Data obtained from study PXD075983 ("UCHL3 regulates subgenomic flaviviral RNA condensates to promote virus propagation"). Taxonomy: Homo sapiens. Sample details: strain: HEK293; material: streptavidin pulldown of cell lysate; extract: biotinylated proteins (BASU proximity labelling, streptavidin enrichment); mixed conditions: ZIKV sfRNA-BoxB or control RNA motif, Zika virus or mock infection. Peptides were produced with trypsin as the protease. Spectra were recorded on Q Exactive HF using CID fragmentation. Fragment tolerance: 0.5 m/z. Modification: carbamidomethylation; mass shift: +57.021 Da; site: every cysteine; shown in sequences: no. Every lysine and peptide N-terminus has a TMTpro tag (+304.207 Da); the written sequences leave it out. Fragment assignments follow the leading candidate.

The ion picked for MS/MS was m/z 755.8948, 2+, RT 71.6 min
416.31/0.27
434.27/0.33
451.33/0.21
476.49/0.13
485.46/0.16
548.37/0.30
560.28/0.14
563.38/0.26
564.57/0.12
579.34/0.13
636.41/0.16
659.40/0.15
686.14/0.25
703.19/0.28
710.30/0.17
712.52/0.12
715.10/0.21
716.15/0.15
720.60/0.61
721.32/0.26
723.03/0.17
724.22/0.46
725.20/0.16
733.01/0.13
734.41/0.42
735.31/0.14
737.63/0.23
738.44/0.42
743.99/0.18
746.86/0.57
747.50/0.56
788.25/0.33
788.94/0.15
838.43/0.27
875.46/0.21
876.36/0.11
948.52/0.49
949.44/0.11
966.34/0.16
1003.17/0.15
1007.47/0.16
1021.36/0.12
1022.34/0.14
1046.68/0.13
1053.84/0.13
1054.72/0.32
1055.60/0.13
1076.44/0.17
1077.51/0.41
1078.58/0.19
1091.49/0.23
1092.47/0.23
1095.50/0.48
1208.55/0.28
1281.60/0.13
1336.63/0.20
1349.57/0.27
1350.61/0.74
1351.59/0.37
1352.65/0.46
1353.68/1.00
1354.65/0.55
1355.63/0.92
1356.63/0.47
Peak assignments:
416.31,y3+
434.27,b1+
563.38,b2+
564.57,b2+ isotope
710.30,b3+
746.86,precursor-H2O++
838.43,b4+
948.52,y7+
966.34,b5+
1077.51,y8+
1078.58,y8+ isotope
1095.50,b6+
1208.55,b7+
1336.63,b8+
Putative peptide: EEFQQEIQR
Confidence: confident
Runners-up: none
Monoisotopic mass: 1509.7748 Da | Share of listed intensity explained: 23% | Backbone bonds with an ion: 8 of 8 | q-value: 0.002 | Taxon: Homo sapiens